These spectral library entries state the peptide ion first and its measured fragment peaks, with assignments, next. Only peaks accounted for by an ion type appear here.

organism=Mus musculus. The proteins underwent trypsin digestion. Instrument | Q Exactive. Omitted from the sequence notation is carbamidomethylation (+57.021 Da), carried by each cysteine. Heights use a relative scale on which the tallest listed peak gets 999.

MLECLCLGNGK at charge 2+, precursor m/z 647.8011
102.06 ... 46 imm(E)
104.05 ... 303 imm(M)
129.10 ... 62 y1-H2O
130.09 ... 33 y1-NH3
133.04 ... 112 imm(C(cam))
147.11 ... 37 y1
204.13 ... 114 y2
215.14 ... 54 LE-CO internal
217.14 ... 999 a2
243.13 ... 47 LE internal
245.13 ... 224 b2
246.13 ... 125 CL-CO internal
272.07 ... 88 EC-H2O internal
274.12 ... 136 CL internal
290.08 ... 68 EC internal
301.15 ... 37 y3-NH3
318.18 ... 79 y3
331.14 ... 31 CLG internal
358.17 ... 77 y4-NH3
374.17 ... 60 b3
375.20 ... 255 y4
385.15 ... 55 LEC-H2O internal
403.16 ... 62 LEC internal
434.15 ... 74 CLC internal
471.26 ... 39 y5-NH3
488.28 ... 173 y5
631.29 ... 44 y6-NH3
761.40 ... 105 y7
921.43 ... 94 y8
1032.45 ... 32 y9-H2O
1050.47 ... 106 y9
Confidence: firm, 99%